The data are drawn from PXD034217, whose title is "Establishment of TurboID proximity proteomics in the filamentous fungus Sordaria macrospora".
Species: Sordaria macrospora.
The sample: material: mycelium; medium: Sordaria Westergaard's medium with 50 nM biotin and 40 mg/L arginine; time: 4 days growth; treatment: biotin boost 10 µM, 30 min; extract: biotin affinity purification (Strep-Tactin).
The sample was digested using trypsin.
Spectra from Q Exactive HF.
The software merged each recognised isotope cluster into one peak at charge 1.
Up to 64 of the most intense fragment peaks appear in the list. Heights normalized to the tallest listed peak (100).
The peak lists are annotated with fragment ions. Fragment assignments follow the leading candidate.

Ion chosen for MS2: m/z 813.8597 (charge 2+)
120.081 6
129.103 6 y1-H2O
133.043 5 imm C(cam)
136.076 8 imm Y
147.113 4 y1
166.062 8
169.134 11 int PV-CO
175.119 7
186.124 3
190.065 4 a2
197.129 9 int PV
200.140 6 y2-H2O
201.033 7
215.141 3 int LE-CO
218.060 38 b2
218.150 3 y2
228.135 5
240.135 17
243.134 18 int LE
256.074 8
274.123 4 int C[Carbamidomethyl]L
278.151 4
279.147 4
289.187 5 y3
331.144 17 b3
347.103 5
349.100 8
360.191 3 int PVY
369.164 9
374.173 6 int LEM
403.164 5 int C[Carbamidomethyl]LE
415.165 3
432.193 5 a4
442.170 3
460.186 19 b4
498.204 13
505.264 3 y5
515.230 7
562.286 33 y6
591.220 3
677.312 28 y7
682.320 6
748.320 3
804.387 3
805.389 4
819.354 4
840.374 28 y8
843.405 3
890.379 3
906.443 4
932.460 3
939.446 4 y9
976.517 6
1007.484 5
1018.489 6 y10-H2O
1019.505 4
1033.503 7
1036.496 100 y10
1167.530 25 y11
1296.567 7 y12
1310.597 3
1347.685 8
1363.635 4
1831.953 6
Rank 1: GC[Carbamidomethyl]LEMPVYN[Deamidated]GSEAAK
Reliability: very strong, 99%
Elemental formula: C68H107N17O25S2
Calculated mass: 1625.7065 Da
Intensity explained: 68%
Bonds covered: 12 of 14
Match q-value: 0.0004
From protein: Actin-related protein 2/3 complex subunit 5 (SMACR_09493, A0A8S8Z9M2)
Residues: 190-204
Organism: Sordaria macrospora